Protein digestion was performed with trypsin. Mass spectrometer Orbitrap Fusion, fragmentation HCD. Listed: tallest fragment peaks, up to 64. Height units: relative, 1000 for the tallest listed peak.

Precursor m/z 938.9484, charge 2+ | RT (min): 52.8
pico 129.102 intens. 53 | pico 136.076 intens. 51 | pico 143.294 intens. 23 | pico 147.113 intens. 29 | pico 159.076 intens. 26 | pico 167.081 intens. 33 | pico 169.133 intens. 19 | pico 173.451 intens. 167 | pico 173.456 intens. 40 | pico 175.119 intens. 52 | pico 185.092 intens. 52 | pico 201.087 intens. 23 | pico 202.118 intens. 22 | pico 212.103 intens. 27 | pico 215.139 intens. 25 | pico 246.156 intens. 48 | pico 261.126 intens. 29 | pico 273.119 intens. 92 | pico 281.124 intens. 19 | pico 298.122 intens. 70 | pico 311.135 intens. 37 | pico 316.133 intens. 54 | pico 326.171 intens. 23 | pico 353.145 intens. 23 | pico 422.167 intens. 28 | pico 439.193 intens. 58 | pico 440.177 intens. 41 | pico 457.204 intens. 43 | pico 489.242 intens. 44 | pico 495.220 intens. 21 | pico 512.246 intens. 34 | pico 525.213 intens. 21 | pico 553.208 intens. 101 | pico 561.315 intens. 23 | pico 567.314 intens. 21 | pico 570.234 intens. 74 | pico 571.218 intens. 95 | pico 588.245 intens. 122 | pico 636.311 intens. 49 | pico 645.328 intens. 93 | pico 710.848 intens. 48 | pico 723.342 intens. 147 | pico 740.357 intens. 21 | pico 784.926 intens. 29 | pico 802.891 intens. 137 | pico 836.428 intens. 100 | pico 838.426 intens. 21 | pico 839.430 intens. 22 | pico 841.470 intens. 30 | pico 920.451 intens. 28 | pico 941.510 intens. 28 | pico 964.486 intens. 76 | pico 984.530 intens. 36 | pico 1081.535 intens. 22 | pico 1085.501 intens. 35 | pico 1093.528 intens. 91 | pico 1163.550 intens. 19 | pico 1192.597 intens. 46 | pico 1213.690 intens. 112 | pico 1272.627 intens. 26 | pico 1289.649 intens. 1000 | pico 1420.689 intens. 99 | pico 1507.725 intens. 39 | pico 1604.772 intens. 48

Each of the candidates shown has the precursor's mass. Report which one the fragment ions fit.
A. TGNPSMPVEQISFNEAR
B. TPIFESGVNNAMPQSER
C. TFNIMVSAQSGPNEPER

A
Per candidate, the matched b and y ions number 20 for A, 1 for B and 1 for C.

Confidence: confident
Marked peaks:
- 159.076: b2
- 167.081: PS-18 internal
- 175.119: y1
- 185.092: PS internal
- 201.087: EA internal
- 212.103: NP internal
- 246.156: y2
- 273.119: b3
- 298.122: PSM-18 internal
- 316.133: PSM internal
- 326.171: PVE internal
- 353.145: b4-17
- 439.193: b5-18
- 440.177: b5-17
- 457.204: b5
- 489.242: y4
- 567.314: PVEQI internal
- 570.234: b6-18
- 571.218: b6-17
- 588.245: b6
- 636.311: y5
- 645.328: y11^2+
- 710.848: y12^2+
- 723.342: y6
- 802.891: y14^2+
- 836.428: y7
- 964.486: y8
- 1093.528: y9
- 1192.597: y10
- 1272.627: y11-17
- 1289.649: y11
- 1420.689: y12
- 1507.725: y13
- 1604.772: y14